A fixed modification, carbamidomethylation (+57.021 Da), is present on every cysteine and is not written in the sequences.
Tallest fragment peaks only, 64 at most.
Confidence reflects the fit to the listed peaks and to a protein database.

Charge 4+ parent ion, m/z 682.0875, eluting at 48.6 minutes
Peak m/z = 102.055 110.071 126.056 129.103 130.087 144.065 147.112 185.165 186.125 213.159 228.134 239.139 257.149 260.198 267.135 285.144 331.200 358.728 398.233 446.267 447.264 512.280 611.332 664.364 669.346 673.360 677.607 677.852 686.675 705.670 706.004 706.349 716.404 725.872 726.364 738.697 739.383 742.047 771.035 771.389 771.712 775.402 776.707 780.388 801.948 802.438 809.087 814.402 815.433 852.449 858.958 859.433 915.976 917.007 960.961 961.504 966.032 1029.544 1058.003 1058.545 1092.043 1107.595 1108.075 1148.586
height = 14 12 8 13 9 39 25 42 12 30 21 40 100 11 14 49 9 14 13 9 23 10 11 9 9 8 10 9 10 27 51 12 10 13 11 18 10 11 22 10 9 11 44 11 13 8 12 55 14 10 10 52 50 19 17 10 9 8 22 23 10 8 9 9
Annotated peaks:
147.11  y1
260.20  y2
358.73  y6^2+
960.96  y16^2+
686.68  y17^3+
1058.00  y18^2+
705.67  y18^3+
738.70  y19^3+
776.71  y20^3+
814.40  y21^3+
285.14  b2
398.23  b3
512.28  b4
611.33  b5
129.10  y1-H2O
130.09  y1-NH3
267.14  b2-H2O
144.07  a1
257.15  a2
185.17  int. VL-CO
213.16  int. VL
228.13  int. IN
102.06  immonium E
110.07  immonium H
706.00  y18^3+ isotope
Call: (+42.01)-EIINVGHSFHVNFEDNDNRSVLK
Match confidence: fairly confident
PTMs: acetylation on the N-terminus | Mass error: -1.7 ppm | Explained intensity: 55% | Protein match: Carbonic anhydrase 1 (CA1, P00915) | Location: 59-81 | Species: Homo sapiens | Residues the ladder does not order: E1-I2, S8-D17, N18-V21

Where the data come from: Sample from Homo sapiens. The digestion used trypsin. MS/MS fragmentation: HCD.